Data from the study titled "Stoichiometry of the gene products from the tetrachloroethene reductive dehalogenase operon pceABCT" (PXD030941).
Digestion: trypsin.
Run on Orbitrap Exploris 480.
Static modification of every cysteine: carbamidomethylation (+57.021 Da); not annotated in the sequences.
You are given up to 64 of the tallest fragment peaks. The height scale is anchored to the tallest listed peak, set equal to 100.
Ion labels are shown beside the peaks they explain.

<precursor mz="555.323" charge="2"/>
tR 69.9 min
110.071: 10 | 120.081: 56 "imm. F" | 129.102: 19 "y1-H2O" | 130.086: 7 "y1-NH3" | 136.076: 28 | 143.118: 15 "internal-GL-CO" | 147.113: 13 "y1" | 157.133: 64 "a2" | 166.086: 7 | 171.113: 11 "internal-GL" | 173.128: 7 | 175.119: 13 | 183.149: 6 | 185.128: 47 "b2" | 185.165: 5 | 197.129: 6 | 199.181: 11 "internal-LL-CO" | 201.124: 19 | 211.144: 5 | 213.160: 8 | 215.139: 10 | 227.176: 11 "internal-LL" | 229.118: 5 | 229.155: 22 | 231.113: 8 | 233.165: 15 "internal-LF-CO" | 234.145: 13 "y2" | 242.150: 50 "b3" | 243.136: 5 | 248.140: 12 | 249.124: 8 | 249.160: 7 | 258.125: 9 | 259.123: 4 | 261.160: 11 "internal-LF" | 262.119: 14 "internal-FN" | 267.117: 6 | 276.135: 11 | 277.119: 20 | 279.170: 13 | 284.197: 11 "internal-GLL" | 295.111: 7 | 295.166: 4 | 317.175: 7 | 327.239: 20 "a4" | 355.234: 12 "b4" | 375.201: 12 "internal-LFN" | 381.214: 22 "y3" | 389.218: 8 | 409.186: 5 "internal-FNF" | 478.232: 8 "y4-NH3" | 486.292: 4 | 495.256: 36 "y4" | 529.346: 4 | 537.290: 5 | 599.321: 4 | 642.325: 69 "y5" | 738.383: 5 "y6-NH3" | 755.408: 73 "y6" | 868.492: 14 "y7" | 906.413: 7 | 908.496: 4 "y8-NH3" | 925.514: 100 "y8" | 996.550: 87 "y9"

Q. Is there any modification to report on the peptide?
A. No modifications to list.

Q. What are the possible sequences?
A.
#1 IAGLLFNFSK [99%]

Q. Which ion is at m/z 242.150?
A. m/z 242.150 represents b3, namely the first 3 residues (IAG), charge 1+.

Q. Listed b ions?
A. b2, b3 and b4.